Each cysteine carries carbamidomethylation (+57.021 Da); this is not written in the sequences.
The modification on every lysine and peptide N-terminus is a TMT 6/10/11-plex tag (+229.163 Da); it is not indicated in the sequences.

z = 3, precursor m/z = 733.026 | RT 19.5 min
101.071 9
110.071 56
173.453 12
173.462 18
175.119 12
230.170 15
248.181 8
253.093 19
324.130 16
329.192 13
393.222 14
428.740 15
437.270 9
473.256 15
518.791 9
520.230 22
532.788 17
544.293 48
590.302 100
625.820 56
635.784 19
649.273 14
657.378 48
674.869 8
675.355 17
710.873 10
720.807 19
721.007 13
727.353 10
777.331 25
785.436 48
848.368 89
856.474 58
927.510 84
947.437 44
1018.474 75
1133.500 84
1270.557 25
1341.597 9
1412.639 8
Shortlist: {"NEAIQAAHDAVAQEGQCR": "very high, 99%"}
Calculated mass: 2196.0545 Da
Bonds covered: 14 of 17
From protein: Ubiquitin carboxyl-terminal hydrolase isozyme L1 (UCHL1, P09936)
Protein positions: 136-153
Protein's organism: Homo sapiens
Measured neutral mass: 2196.056 Da
Order not shown by the fragments: N1-E2, G15-C17
Peak identities:
imm(Q) 101.07
imm(H) 110.07
y1 175.12
tag ion 230.17
internal HD 253.09
internal AHD 324.13
b2 473.26
y4 520.23
b8^2 532.79
b3 544.29
b9^2 590.30
b10^2 625.82
y11^2 635.78
y5 649.27
b4 657.38
b11^2 675.36
b12^2 710.87
p-NH3^3 727.35
y6 777.33
b5 785.44
y7 848.37
b6 856.47
b7 927.51
y8 947.44
y9 1018.47
y10 1133.50
y11 1270.56
y12 1341.60
y13 1412.64

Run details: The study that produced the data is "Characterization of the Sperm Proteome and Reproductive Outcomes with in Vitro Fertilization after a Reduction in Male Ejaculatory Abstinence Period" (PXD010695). In terms of species, the sample is from Homo sapiens. Sample details: material: sperm from semen; clinical group: normal. The peptides come from proteins digested with trypsin. Spectra from Orbitrap Fusion, fragmentation method HCD.